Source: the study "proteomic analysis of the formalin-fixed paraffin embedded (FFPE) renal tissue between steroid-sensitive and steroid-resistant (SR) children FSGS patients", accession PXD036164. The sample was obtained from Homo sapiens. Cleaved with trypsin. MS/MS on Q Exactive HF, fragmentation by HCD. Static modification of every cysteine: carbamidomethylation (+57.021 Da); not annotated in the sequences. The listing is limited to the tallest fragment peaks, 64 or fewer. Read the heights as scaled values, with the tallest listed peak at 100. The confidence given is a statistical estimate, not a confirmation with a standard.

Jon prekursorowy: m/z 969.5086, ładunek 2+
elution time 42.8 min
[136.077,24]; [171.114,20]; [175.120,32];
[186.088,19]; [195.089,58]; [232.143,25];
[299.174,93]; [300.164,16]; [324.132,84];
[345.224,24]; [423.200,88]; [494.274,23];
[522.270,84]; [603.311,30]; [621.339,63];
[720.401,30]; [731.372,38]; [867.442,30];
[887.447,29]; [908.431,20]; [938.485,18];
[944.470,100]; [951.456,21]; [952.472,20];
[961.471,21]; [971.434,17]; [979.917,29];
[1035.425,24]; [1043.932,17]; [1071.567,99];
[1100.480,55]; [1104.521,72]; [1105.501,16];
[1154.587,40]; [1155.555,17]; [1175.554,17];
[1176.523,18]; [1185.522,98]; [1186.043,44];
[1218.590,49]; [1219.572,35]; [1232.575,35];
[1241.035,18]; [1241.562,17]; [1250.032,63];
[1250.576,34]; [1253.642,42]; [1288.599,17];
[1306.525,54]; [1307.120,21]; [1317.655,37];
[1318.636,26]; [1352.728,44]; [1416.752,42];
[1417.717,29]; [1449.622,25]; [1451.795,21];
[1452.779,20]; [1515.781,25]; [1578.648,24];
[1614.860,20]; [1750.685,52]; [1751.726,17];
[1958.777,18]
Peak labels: 1071.567: y9, 299.174: QLG internal, 423.200: b4, 324.132: b3, 522.270: b5, 621.339: b6, 195.089: b2, 1218.590: y10, 1416.752: y12, 1317.655: y11, 175.120: y1, 720.401: b7, 867.442: b8, 1515.781: y13, 232.143: y2, 345.224: y3, 494.274: a5, 1614.860: y14
Candidate peptides:
#1 GHEVVVVM[Oxidation]PEVSWQLGR (prob. 0.99)
Mods: oxidation on M8
Formula: C86H136N24O25S
Precursor mass error: +10.2 ppm
Intensity explained: 38%
Bond coverage: 10 of 16
Measured neutral mass: 1937.003 Da
Order not shown by the fragments: G1-H2, P9-Q14